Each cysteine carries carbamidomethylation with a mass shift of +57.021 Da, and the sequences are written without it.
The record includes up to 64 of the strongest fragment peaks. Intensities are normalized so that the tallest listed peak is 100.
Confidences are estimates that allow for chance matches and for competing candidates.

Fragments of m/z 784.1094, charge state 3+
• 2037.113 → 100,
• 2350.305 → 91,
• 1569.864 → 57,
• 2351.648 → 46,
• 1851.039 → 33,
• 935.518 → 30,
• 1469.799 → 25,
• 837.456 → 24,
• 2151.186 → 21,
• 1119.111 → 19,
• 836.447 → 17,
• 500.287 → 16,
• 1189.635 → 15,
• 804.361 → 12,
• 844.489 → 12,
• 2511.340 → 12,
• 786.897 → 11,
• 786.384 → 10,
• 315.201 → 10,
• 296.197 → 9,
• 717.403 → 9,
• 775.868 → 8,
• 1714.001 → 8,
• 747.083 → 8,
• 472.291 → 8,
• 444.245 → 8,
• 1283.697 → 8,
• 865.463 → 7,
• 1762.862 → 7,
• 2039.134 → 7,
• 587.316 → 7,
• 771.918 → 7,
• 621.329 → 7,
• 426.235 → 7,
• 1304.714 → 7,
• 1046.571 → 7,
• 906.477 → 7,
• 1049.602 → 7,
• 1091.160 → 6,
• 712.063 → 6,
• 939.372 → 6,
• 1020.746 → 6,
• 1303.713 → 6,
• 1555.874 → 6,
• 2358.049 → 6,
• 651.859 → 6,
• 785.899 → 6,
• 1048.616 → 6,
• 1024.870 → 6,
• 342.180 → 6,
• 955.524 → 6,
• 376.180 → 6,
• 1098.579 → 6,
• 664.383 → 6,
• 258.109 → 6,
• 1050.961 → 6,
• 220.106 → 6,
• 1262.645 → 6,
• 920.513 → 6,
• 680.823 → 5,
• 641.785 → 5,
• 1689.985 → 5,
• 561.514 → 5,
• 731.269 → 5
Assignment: LSIWYSRPSVLIVTYKEPAK
How sure: secure, 99%
Could also be: none in contention
Molecular formula: C112H176N26O29
Precursor mass error: -1.4 ppm
Intensity explained: 47%
Cleavages seen: 11 of 19
Taxon: Mus musculus
Measured neutral mass: 2349.306 Da
Order taken from the database: S2-I3, S6-R7, P8-V10, T14-K16, P18-K20
Labelled peaks: 296.197: b(3)-H2O, 315.201: y(3), 426.235: y(4)-H2O, 444.245: y(4), 472.291: a(4), 500.287: b(4), 651.859: b(11)(2+), 717.403: y(6)-H2O, 836.447: y(7), 844.489: y(15)(2+), 906.477: b(7), 935.518: y(8), 1048.616: y(9), 1119.111: y(19)(2+), 1189.635: b(10), 1851.039: y(16), 2037.113: y(17), 2350.305: prec

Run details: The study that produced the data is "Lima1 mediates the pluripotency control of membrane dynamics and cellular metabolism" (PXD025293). Source species: Mus musculus. Proximity-biotinylated lysates (1 mg) digested with LysC/trypsin; biotinylated peptides enriched with anti-biotin antibody beads; C18 Stage tips; nanoElute C18 90 min gradient; timsTOF Pro positive mode PASEF. Sample details: treatment: proximity-dependent biotinylation of Lima1 interactors; extract: anti-biotin antibody enrichment of biotinylated peptides. Protein cleavage by trypsin. The data come from timsTOF Pro. Note that fragments of known charge are reported as if singly charged.